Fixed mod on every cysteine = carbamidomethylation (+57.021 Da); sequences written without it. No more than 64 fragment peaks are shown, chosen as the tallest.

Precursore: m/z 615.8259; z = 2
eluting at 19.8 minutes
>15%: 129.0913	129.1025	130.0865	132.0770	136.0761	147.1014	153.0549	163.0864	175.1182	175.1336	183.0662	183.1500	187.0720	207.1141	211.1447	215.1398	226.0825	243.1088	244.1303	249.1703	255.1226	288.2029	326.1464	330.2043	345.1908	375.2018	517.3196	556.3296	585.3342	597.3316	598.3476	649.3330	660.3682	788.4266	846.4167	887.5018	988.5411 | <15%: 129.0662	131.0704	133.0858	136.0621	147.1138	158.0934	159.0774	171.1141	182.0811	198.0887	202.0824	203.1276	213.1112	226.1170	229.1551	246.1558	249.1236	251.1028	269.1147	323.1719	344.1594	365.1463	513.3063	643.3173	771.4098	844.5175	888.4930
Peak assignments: 158.09 y1-NH3 | 175.12 y1 | 226.08 b2-NH3 | 243.11 b2 | 288.20 y2 | 326.15 b3-H2O | 344.16 b3 | 660.37 y6 | 788.43 y7 | 887.50 y8 | 988.54 y9
Top candidate: NQTVQSVADIR
Estimated confidence: 99%
Mods: none | Molecular formula: C50H87N17O19 | Monoisotopic mass: 1229.6364 Da | Bonds covered: 6 of 10 | Measured neutral mass: 1229.637 Da | Order taken from the database: N1-Q2, S6-D9

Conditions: Digestion enzyme: trypsin. Run on Orbitrap Exploris 240, fragmented with HCD.